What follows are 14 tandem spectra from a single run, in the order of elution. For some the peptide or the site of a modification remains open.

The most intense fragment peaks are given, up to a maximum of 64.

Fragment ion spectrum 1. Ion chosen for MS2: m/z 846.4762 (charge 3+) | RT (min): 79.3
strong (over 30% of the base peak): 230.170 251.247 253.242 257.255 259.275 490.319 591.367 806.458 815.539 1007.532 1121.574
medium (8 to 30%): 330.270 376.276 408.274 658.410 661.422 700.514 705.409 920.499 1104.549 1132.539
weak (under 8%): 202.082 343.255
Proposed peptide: [TMT6plex]-LK[TMT6plex]N[Deamidated]GQTTTINSNTNTNK[TMT6plex] (confidence 90%)
Elemental formula: C98[13C]12H188N27[15N]3O37
Monoisotopic mass: 2536.4065 Da
Mass error: +0.1 ppm
Species: Mytilus galloprovincialis
Peak assignments:
* 230.170 = whole tag
* 815.539 = b3
* 1121.574 = y8
* 806.458 = y5
* 1007.532 = y7
* 591.367 = y3
* 490.319 = y2
* 705.409 = y4
* 376.276 = y1
* 1104.549 = y8-NH3
* 920.499 = y6
* 700.514 = b2
* 408.274 = b3²⁺
* 343.255 = b1
* 202.082 = int. NS

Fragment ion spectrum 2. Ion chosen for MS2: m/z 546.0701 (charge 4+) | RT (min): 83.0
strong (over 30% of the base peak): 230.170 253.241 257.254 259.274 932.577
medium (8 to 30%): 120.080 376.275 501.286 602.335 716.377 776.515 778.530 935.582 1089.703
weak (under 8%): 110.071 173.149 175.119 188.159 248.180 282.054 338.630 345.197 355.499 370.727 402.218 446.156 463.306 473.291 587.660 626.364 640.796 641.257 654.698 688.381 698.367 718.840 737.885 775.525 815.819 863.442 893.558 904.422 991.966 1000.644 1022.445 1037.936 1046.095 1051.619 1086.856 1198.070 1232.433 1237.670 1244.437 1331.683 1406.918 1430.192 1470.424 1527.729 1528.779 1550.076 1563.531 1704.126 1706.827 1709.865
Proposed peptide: [TMT6plex]-DGVTNFNRN[Deamidated]SLK[TMT6plex]K[TMT6plex] (confidence 45%); or [TMT6plex]-DGVTNFN[Deamidated]RNSLK[TMT6plex]K[TMT6plex] (confidence 35%)
Peak assignments under the best match:
* 230.170 = whole tag
* 716.377 = b5
* 501.286 = b3
* 376.275 = y1
* 120.080 = imm. F
* 602.335 = b4
* 345.197 = b1
* 688.381 = a5
* 402.218 = b2
* 863.442 = b6
* 698.367 = b5-H2O
* 473.291 = a3

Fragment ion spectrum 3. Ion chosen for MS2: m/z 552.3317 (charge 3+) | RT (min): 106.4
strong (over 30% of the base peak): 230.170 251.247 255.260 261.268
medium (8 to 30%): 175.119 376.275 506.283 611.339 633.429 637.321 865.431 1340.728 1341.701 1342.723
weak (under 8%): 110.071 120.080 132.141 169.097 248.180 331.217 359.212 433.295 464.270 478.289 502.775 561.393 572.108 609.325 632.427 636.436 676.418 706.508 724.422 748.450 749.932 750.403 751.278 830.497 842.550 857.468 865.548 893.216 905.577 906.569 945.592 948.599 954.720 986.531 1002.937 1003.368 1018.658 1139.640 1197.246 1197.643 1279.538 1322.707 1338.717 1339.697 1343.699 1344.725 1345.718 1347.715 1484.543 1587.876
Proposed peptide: [TMT6plex]-EFMLN[Deamidated]GK[TMT6plex]K[TMT6plex] (confidence 98%)
Elemental formula: C67[13C]12H130N13[15N]3O19S
Monoisotopic mass: 1653.9732 Da
Mass error: +0.0 ppm
Species: Mytilus galloprovincialis
Peak assignments:
* 230.170 = whole tag
* 865.431 = b5
* 637.321 = b3
* 376.275 = y1
* 506.283 = b2
* 120.080 = imm. F
* 905.577 = y4
* 359.212 = b1
* 331.217 = a1
* 1018.658 = y5
* 609.325 = a3
* 750.403 = b4
* 478.289 = a2

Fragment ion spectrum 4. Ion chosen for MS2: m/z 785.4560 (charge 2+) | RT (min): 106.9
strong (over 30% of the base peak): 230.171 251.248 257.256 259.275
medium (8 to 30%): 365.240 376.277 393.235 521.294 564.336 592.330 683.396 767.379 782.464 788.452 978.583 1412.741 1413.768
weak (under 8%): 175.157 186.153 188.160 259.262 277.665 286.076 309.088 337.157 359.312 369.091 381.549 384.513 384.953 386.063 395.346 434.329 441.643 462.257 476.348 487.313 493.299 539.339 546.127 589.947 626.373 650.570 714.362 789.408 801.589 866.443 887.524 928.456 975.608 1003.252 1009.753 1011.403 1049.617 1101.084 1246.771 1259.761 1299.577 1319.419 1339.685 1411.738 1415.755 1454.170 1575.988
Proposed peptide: [TMT6plex]-YQAPVVGSYK[TMT6plex] (confidence 99%)
Elemental formula: C68[13C]8H118N14[15N]2O19
Monoisotopic mass: 1568.8968 Da
Mass error: +0.4 ppm
Species: Mytilus galloprovincialis
Peak assignments:
* 230.171 = whole tag
* 521.294 = b2
* 978.583 = y7
* 393.235 = b1
* 376.277 = y1
* 782.464 = y5
* 683.396 = y4
* 592.330 = b3
* 365.240 = a1
* 564.336 = a3
* 788.452 = b5
* 1049.617 = y8
* 493.299 = a2
* 626.373 = y3
* 887.524 = b6
* 539.339 = y2

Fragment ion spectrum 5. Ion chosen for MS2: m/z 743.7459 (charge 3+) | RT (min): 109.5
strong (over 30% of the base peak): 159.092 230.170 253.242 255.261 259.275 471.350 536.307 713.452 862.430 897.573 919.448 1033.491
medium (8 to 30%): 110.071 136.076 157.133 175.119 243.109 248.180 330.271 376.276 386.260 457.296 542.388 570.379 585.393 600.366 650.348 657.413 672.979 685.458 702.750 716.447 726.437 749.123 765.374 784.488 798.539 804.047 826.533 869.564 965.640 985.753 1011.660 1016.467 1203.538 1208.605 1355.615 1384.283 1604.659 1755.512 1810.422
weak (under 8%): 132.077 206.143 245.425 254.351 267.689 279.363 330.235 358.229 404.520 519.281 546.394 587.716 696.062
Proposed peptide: LK[TMT6plex]NQIALWNGPDNC[Carbamidomethyl]K[TMT6plex] (confidence 99%)
Elemental formula: C93[13C]8H163N25[15N]2O27S
Monoisotopic mass: 2228.2142 Da
Mass error: +0.8 ppm
Species: Mytilus galloprovincialis
Peak assignments:
* 230.170 = whole tag
* 713.452 = b4
* 897.573 = b6
* 862.430 = y5
* 919.448 = y6
* 536.307 = y2
* 1033.491 = y7
* 159.092 = imm. W
* 471.350 = b2
* 376.276 = y1
* 826.533 = b5
* 650.348 = y3
* 765.374 = y4
* 1016.467 = y7-NH3
* 600.366 = int. K[TMT6plex]NQ
* 798.539 = a5
* 685.458 = a4
* 585.393 = b3
* 519.281 = y2-NH3

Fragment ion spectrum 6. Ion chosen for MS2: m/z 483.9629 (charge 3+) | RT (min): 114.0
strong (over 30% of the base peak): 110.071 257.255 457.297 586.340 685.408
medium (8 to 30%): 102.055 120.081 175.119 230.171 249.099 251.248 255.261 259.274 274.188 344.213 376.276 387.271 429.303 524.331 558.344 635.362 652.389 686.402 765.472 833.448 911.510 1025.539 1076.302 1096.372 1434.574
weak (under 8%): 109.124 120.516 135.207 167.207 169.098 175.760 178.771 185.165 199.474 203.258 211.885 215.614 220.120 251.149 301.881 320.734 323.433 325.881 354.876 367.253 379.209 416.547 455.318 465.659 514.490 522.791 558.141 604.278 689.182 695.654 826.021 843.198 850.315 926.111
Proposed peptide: [TMT6plex]-NIEVIQHLVR (confidence 99%)
Elemental formula: C62[13C]4H113N18[15N]O17
Monoisotopic mass: 1448.8666 Da
Mass error: +0.2 ppm
Species: Mytilus galloprovincialis
Peak assignments:
* 586.340 = b3
* 457.297 = b2
* 685.408 = b4
* 110.071 = imm. H
* 344.213 = b1
* 524.331 = y4
* 652.389 = y5
* 387.271 = y3
* 102.055 = imm. E
* 230.171 = whole tag
* 175.119 = y1
* 635.362 = y5-NH3
* 558.344 = a3
* 765.472 = y6
* 429.303 = a2
* 274.188 = y2
* 251.149 = int. HL
* 379.209 = int. IQH

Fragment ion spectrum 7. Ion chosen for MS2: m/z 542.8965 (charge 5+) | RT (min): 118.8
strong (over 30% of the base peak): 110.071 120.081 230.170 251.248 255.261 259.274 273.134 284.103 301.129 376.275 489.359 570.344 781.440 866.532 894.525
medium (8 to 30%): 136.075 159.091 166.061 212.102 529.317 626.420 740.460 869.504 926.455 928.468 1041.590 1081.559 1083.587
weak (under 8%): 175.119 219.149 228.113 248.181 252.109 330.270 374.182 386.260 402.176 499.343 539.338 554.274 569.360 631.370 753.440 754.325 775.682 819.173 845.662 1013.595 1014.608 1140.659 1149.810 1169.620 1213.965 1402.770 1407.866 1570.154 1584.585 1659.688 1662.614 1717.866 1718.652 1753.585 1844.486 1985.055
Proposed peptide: YHPDK[TMT6plex]PNIFVTGGWENHLK[TMT6plex] (confidence 90%)
Elemental formula: C121[13C]8H190N30[15N]2O32
Monoisotopic mass: 2709.4433 Da
Mass error: +1.0 ppm
Species: Mytilus galloprovincialis
Peak assignments:
* 301.129 = b2
* 120.081 = imm. F
* 781.440 = int. PDK[TMT6plex]PN
* 376.275 = y1
* 110.071 = imm. H
* 894.525 = int. PDK[TMT6plex]PNI
* 489.359 = y2
* 273.134 = a2
* 570.344 = int. PDK[TMT6plex]
* 230.170 = whole tag
* 159.091 = imm. W
* 626.420 = y3
* 740.460 = y4
* 869.504 = y5
* 136.075 = imm. Y
* 1081.559 = b7
* 212.102 = int. PN
* 1169.620 = y8
* 252.109 = int. NH
* 402.176 = int. TGGW
* 569.360 = int. K[TMT6plex]PN

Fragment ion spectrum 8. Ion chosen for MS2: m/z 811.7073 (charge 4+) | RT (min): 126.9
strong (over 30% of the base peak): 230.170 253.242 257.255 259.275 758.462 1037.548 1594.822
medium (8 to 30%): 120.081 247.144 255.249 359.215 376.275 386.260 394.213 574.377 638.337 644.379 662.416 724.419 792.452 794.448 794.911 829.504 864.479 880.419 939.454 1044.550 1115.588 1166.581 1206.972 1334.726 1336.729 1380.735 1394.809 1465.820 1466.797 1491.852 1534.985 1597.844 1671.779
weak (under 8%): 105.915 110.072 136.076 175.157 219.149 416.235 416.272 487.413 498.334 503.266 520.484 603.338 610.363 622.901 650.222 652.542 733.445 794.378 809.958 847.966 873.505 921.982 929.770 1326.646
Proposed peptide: [TMT6plex]-ADSYTATLNIK[TMT6plex]DPK[TMT6plex]PTDGGSFK[TMT6plex] with an M+1 precursor (confidence 90%)
Elemental formula: C134[13C]16H240N30[15N]4O44
Monoisotopic mass: 3241.8006 Da
Peak assignments:
* 230.170 = whole tag
* 1037.548 = y8
* 1166.581 = b9
* 724.419 = y5
* 376.275 = y1
* 1491.852 = y10
* 120.081 = imm. F
* 939.454 = b7
* 1394.809 = y9
* 503.266 = b3
* 136.076 = imm. Y
* 809.958 = b11-H2O²⁺
* 416.235 = b2

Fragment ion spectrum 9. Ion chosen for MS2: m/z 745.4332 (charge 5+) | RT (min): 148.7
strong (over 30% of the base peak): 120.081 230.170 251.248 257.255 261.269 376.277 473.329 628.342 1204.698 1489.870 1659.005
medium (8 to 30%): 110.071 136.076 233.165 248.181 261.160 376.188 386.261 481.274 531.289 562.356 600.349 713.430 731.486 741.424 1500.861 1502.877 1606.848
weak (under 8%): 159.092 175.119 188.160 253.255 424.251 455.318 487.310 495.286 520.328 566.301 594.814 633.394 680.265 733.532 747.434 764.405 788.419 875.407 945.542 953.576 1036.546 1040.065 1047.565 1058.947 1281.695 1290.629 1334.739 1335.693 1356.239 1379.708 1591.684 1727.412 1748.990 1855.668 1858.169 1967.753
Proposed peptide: [TMT6plex]-K[TMT6plex]QDN[Deamidated]GEGFLGTVIFVPK[TMT6plex]PGSDDK[TMT6plex]K[TMT6plex] (confidence 85%)
Elemental formula: C155[13C]20H281N34[15N]5O48
Monoisotopic mass: 3722.1269 Da
Mass error: +0.7 ppm
Species: Mytilus galloprovincialis
Peak assignments:
* 230.170 = whole tag
* 1204.698 = y7
* 376.277 = y1
* 120.081 = imm. F
* 1659.005 = y9
* 1606.848 = b11
* 1335.693 = b8
* 733.532 = y2
* 594.814 = b7²⁺
* 945.542 = b4
* 566.301 = b6²⁺

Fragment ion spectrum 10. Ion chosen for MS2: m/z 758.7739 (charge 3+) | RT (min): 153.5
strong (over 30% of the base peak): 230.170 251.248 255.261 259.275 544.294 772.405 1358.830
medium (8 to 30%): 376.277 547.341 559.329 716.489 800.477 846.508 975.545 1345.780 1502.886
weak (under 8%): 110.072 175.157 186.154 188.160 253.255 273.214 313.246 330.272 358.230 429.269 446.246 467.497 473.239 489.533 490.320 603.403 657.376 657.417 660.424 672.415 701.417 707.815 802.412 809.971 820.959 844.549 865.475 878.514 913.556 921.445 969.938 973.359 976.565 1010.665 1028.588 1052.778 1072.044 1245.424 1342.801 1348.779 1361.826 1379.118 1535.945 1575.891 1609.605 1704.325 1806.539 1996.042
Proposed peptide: [TMT6plex]-AGADIN[Deamidated]GIK[TMT6plex]EWLGNK[TMT6plex] (confidence 90%)
Elemental formula: C94[13C]12H171N22[15N]3O29
Monoisotopic mass: 2273.2988 Da
Mass error: +0.5 ppm
Species: Mytilus galloprovincialis
Peak assignments:
* 230.170 = whole tag
* 544.294 = b4
* 772.405 = b6
* 547.341 = y3
* 376.277 = y1
* 800.477 = y10-H2O²⁺
* 846.508 = y5
* 975.545 = y6
* 490.320 = y2
* 273.214 = a1
* 429.269 = b3
* 358.230 = b2
* 660.424 = y4
* 657.376 = b5
* 657.417 = int. GIK[TMT6plex]E

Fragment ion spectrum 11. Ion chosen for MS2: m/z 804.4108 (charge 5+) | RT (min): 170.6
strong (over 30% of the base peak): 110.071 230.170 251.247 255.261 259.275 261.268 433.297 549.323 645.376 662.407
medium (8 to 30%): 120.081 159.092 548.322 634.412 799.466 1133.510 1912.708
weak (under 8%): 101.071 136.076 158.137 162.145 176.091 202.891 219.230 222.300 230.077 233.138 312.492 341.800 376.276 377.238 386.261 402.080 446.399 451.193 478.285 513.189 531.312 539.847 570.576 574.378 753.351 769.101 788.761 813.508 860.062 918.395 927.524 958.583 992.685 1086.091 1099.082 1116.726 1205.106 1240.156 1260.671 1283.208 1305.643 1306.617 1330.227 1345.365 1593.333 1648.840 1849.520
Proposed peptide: [TMT6plex]-FTAIHQFDDNTAHSNGGAGGFWDNILK[TMT6plex]PN[Deamidated]GK[TMT6plex] (confidence 90%)
Elemental formula: C172[13C]12H272N45[15N]3O53
Monoisotopic mass: 4017.0378 Da
Mass error: -5.0 ppm
Species: Mytilus galloprovincialis
Peak assignments:
* 110.071 = imm. H
* 645.376 = y4
* 662.407 = b4
* 549.323 = b3
* 433.297 = y2
* 230.170 = whole tag
* 159.092 = imm. W
* 120.081 = imm. F
* 799.466 = b5
* 634.412 = a4
* 548.322 = y3
* 376.276 = y1
* 377.238 = b1
* 478.285 = b2
* 927.524 = b6
* 101.071 = imm. Q
* 531.312 = b3-H2O
* 230.077 = int. DN

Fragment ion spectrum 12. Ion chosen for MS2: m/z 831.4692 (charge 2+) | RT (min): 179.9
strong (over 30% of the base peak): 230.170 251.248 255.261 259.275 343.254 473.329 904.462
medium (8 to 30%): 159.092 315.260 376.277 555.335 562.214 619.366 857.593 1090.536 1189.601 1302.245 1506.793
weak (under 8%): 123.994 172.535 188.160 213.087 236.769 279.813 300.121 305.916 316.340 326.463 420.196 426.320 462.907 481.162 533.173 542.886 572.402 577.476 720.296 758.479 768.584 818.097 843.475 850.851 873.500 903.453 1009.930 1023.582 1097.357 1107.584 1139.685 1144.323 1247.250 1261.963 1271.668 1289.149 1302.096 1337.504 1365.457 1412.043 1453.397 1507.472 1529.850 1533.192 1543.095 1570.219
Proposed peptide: [TMT6plex]-LPDSFDWVPK[TMT6plex] (confidence 99%)
Elemental formula: C74[13C]8H122N14[15N]2O20
Monoisotopic mass: 1660.9230 Da
Mass error: +0.5 ppm
Peak assignments:
* 473.329 = y2
* 230.170 = whole tag
* 904.462 = b6
* 343.254 = b1
* 315.260 = a1
* 1090.536 = b7
* 562.214 = int. PDSFD
* 555.335 = b3
* 1189.601 = b8
* 159.092 = imm. W
* 376.277 = y1
* 758.479 = y4
* 873.500 = y5
* 572.402 = y3
* 300.121 = int. PDS

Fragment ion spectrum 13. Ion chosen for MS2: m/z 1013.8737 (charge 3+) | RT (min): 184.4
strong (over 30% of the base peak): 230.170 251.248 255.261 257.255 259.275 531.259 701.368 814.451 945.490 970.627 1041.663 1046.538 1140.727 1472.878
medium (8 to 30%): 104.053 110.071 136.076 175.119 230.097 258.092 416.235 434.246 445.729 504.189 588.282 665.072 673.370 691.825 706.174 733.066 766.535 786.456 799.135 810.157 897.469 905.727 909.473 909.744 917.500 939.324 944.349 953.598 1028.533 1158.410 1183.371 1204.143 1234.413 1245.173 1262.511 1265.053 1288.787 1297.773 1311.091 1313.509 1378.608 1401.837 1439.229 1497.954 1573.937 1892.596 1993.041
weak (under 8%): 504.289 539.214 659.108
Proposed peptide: [TMT6plex]-ADN[Deamidated]GLLMTPC[Carbamidomethyl]YTANFVAPEVLK[TMT6plex]R (confidence 99%)
Elemental formula: C130[13C]8H221N31[15N]2O39S2
Monoisotopic mass: 3038.5975 Da
Mass error: +0.6 ppm
Species: Mytilus galloprovincialis
Peak assignments:
* 814.451 = b6
* 1046.538 = b8
* 970.627 = y6
* 945.490 = b7
* 1041.663 = y7
* 701.368 = b5
* 1140.727 = y8
* 230.170 = whole tag
* 1472.878 = y11
* 531.259 = b3
* 786.456 = a6
* 1573.937 = y12
* 136.076 = imm. Y
* 588.282 = b4
* 175.119 = y1
* 416.235 = b2
* 953.598 = y6-NH3
* 258.092 = int. PC[Carbamidomethyl]
* 1401.837 = y10
* 673.370 = a5
* 230.097 = int. PC[Carbamidomethyl]-CO
* 1028.533 = b8-H2O
* 917.500 = a7
* 104.053 = imm. M

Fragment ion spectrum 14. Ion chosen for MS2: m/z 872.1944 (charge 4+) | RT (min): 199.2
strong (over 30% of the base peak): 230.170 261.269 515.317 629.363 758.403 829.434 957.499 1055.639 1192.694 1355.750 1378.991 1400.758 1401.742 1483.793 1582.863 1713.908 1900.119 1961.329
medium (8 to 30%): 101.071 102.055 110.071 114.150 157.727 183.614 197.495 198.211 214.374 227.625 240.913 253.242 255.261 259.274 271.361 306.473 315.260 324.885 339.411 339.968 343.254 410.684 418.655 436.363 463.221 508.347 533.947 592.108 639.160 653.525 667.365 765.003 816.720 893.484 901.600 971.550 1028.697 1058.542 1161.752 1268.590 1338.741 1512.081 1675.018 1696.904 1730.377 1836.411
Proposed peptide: [TMT6plex]-WVNEAQEAVSSDNIMVQYHALGLLYHIR (confidence 90%)
Elemental formula: C154[13C]4H242N41[15N]O45S
Monoisotopic mass: 3484.7764 Da
Mass error: -8.0 ppm
Species: Mytilus galloprovincialis
Peak assignments:
* 758.403 = b4
* 829.434 = b5
* 1713.908 = y14
* 1192.694 = y10
* 1355.750 = y11
* 1483.793 = y12
* 1055.639 = y9
* 230.170 = whole tag
* 629.363 = b3
* 1582.863 = y13
* 957.499 = b6
* 515.317 = b2
* 110.071 = imm. H
* 1696.904 = y14-NH3
* 1338.741 = y11-NH3
* 101.071 = imm. Q
* 102.055 = imm. E

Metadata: The biological source of the sample is Mytilus galloprovincialis. Sample conditions: run type: fraction series; material: gills; mixed conditions: control, solvent control (acetone) and TDCPP 10 µg/L at 7 and 28 days; extract: high pH reversed-phase peptide fraction; fraction: fraction 6. Proteins were digested with trypsin. The spectra were recorded on LTQ Orbitrap Elite.